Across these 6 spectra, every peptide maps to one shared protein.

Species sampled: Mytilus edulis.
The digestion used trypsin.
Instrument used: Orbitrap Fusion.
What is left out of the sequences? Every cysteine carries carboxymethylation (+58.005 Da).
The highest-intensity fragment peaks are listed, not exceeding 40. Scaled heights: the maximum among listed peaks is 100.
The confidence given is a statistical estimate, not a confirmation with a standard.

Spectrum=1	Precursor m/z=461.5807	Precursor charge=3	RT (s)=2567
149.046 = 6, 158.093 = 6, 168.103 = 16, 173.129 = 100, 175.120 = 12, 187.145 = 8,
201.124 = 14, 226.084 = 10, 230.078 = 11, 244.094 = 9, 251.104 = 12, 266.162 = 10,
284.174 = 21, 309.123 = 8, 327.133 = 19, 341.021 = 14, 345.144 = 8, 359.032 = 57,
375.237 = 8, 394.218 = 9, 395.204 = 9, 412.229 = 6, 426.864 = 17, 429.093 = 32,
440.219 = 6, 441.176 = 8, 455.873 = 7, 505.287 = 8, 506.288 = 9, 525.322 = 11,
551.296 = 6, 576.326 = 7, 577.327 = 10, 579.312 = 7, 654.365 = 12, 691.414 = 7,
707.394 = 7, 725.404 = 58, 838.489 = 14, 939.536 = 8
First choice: SLENTIAELQHK
P(correct): 0.99
Fragment annotation:
173.129,a2
201.124,b2
226.084,int EN-H2O
244.094,int EN
266.162,y2-H2O
284.174,y2
327.133,int ENT-H2O
345.144,int ENT
395.204,y3-NH3
412.229,y3
525.322,y4
654.365,y5
707.394,y6-H2O
725.404,y6
838.489,y7
939.536,y8

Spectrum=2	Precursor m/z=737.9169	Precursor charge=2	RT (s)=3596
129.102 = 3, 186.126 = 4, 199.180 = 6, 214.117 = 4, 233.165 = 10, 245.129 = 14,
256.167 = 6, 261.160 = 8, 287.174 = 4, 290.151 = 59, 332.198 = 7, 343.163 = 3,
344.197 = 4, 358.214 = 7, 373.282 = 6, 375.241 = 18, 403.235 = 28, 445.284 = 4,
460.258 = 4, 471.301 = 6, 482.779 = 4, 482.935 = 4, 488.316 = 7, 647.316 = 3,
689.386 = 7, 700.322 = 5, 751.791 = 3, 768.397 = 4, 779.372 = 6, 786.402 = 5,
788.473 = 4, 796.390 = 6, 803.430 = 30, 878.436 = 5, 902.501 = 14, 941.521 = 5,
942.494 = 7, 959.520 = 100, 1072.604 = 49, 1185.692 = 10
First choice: AAFLLGVNSNDLLK
P(correct): 0.99
Fragment annotation:
129.102,y1-H2O
233.165,int FL-CO
261.160,int FL
290.151,b3
332.198,int AFL
343.163,int NDL
373.282,y3
375.241,a4
403.235,b4
445.284,int AFLL
689.386,y6
786.402,y7-NH3
803.430,y7
902.501,y8
942.494,y9-NH3
959.520,y9
1072.604,y10
1185.692,y11

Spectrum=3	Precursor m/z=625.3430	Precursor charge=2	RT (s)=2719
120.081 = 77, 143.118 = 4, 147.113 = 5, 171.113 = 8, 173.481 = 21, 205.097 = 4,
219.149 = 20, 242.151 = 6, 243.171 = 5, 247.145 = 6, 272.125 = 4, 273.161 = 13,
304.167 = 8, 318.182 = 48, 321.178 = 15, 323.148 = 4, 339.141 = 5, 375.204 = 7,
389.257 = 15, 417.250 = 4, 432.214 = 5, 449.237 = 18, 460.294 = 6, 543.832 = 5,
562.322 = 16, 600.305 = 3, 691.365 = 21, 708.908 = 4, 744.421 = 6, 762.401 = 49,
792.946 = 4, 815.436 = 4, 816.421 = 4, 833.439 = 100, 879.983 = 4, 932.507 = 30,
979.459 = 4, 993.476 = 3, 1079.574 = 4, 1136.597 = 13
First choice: LGFVAAEIQSSK
P(correct): 0.99
Fragment annotation:
120.081,imm. F
143.118,a2
147.113,y1
171.113,b2
205.097,int GF
219.149,int FV-CO
242.151,int IQ
247.145,int FV
272.125,int AAE
304.167,int GFV
318.182,b3
321.178,y3
375.204,int GFVA
389.257,a4
417.250,b4
432.214,y4-NH3
449.237,y4
562.322,y5
691.365,y6
762.401,y7
833.439,y8
932.507,y9
1079.574,y10
1136.597,y11

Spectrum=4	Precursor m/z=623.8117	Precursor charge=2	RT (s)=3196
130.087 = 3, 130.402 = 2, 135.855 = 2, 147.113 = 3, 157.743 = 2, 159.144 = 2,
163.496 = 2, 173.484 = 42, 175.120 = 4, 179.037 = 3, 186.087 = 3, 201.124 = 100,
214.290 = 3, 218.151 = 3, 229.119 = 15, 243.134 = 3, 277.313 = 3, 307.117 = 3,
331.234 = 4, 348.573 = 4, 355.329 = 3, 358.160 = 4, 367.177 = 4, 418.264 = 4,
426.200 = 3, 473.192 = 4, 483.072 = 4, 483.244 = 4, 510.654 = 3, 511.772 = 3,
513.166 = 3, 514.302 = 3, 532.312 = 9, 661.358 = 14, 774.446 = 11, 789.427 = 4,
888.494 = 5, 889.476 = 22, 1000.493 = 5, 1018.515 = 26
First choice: DIEDLENSLAK
P(correct): 0.99
Fragment annotation:
130.087,y1-NH3
147.113,y1
201.124,a2
218.151,y2
229.119,b2
243.134,int IE
331.234,y3
358.160,b3
418.264,y4
473.192,b4
514.302,y5-H2O
532.312,y5
661.358,y6
774.446,y7
889.476,y8
1000.493,y9-H2O
1018.515,y9

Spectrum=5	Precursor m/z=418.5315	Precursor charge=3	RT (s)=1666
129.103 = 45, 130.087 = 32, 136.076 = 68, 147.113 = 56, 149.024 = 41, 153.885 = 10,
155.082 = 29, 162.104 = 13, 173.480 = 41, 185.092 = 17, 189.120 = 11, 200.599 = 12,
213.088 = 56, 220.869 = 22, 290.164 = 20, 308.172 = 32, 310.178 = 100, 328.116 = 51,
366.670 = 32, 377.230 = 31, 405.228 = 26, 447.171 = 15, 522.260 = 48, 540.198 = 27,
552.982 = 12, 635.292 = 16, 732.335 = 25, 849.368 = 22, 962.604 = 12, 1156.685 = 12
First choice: PGIHPDDPDYK
P(correct): 0.99
Fragment annotation:
129.103,y1-H2O
130.087,y1-NH3
136.076,imm. Y
147.113,y1
155.082,b2
185.092,int PD-CO
213.088,int PD
308.172,int GIH
310.178,y2
328.116,int PDD
366.670,b7²⁺
377.230,a4
405.228,b4
522.260,y4
540.198,int PDDPD
732.335,b7
849.368,y7

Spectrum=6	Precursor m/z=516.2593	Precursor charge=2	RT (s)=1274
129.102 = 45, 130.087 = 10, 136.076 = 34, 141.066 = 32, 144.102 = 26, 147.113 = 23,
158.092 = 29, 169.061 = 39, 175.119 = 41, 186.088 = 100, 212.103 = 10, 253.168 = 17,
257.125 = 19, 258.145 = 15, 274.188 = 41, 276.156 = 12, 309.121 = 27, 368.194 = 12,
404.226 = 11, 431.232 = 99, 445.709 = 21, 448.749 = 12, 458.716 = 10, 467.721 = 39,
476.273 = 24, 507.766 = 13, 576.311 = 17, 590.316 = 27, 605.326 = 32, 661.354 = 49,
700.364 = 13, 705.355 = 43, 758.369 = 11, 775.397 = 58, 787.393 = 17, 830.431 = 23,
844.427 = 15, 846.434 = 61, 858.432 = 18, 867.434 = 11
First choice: ANANANSLEK
P(correct): 0.99
Fragment annotation:
129.102,y1-H2O
130.087,y1-NH3
147.113,y1
158.092,a2
169.061,b2-NH3
186.088,b2
257.125,b3
258.145,y2-H2O
276.156,y2
476.273,y4
590.316,y5
661.354,y6
758.369,y7-NH3
775.397,y7
846.434,y8

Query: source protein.
MYH6_7 (MEDL_36678, A0A8S3SV11).